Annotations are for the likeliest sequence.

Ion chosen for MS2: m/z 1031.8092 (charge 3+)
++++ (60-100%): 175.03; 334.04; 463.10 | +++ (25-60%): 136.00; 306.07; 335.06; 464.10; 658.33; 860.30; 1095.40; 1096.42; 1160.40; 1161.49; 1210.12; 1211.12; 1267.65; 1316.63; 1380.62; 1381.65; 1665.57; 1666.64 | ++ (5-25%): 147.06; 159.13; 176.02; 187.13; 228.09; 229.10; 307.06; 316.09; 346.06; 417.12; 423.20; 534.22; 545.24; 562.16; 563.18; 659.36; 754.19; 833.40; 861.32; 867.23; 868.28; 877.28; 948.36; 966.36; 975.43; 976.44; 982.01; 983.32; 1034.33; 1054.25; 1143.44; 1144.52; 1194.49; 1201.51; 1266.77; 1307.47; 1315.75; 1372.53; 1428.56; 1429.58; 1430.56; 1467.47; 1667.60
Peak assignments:
immonium Y	136.00
immonium W	159.13
y1	175.03
a2	306.07
b2-18	316.09
b2	334.04
y3	417.12
b3	463.10
b3 isotope	464.10
a4	534.22
y4	545.24
b4	562.16
y5	658.33
y5 isotope	659.36
y15^2+ or b15-18^2+	833.40
y7	860.30
y7 isotope	861.32
b7	877.28
y8	975.43
y8 isotope	976.44
b9	1143.44
b9 isotope	1144.52
y10	1160.40
y10 isotope	1161.49
y22^2+	1210.12
y23^2+	1266.77
y25^2+	1380.62
b12	1428.56
b12 isotope	1429.58
y13	1467.47
y15 or b15-18	1665.57
Peptide matches:
1. FWEVISDEHGIDPTGSYQGDSDLQLER, 99%
PTMs: none | Formula: C135H197N35O49 | Monoisotopic mass: 3092.3999 Da | Precursor error: +1.9 ppm | Intensity explained: 58% | Bonds covered: 15 of 26 | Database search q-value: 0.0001 | From protein: Tubulin beta chain (tubb4b.S, Q7ZY50) | Location: 20-46 | Species: Xenopus laevis | Stretches of unproven order: F1-W2, S6-D7, E8-H9, G10-D12, P13-T14, G15-Y17, Q18-G19, S21-D22, L25-E26

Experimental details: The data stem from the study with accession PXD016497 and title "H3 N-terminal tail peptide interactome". Source organism: Xenopus laevis. The sample: material: egg extract; extract: biotinylated H3.3 N-terminal tail peptide pull-down, streptavidin beads. Peptides were generated by digestion with trypsin. Spectra were recorded on Orbitrap Fusion using HCD fragmentation. Low-resolution MS/MS; allow 0.5 m/z on fragment masses.